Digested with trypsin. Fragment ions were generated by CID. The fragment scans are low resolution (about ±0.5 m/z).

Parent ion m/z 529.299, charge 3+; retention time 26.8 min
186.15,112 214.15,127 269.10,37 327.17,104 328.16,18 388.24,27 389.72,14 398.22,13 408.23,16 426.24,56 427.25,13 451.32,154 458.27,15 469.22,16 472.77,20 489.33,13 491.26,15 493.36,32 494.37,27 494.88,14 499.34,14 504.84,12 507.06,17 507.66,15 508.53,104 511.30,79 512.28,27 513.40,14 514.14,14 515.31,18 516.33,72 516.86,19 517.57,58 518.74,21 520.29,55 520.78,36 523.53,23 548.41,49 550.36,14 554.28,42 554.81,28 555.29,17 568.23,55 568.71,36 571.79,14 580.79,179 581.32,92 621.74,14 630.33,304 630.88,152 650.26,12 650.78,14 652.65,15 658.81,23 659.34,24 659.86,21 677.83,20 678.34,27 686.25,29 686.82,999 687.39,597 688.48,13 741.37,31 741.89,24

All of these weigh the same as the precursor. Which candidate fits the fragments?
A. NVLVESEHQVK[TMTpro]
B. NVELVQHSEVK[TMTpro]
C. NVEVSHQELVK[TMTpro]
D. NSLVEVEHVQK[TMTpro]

Candidate A: NVLVESEHQVK[TMTpro]. Per candidate, the matched b and y ions number 15 for A, 8 for B, 6 for C and 5 for D.

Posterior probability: 99%
Ions assigned: {"a2": 186.15, "b2": 214.15, "b3": 327.17, "b4": 426.24, "b4 iso1": 427.25, "y1": 451.32, "y5^2+": 472.77, "y6^2+": 516.33, "b10^2+": 568.23, "y7^2+": 580.79, "y8^2+": 630.33, "y9^2+": 686.82}